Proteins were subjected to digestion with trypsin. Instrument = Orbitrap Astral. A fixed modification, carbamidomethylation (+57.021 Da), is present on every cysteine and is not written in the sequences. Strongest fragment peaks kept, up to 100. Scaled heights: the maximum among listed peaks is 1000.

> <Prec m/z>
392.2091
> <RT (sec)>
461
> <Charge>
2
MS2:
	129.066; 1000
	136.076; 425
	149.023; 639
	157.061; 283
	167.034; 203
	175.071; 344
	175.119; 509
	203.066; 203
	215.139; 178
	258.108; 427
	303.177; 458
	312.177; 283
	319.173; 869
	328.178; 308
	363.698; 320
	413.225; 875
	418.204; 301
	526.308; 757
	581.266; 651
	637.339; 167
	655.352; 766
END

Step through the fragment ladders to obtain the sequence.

Taking the precursor at m/z 392.2091 with its charge of 2+, we get a neutral mass of 782.404 Da.

y ions, from the C-terminus, starting at water plus a proton (19.018):
y1 175.119: +156.101 = R
y2 312.177: +137.058 = H
y3 413.225: +101.048 = T
y4 526.308: +113.083 = L/I
y5 655.352: +129.044 = E
Going from the last y ion to the whole peptide (MH+): 128.06 = maybe Q, or A + G; order not shown

b-ion ladder, read starting at the N-terminus, from a single proton (1.007):
b ion 129.066: +128.059 = maybe Q, or A + G; order not shown
b ion 258.108: +129.042 = E

So far the sequence reads <gap 128.059>ELTHR, with masses in place of the unread parts. Leu and Ile weigh the same, so both are written L.

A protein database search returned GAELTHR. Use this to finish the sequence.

GA accounts for the 128.059 gap (calc. 128.059).
The peptide's calculated mass is 782.404 Da.

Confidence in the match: 0.99
Identified fragments:
m/z 175.119: y1
m/z 312.177: y2
m/z 413.225: y3
m/z 526.308: y4
m/z 655.352: y5
m/z 328.178: y5^2+
m/z 363.698: y6^2+
m/z 129.066: b2
m/z 258.108: b3
m/z 637.339: y5-H2O
m/z 319.173: y5-H2O^2+
m/z 215.139: int. LT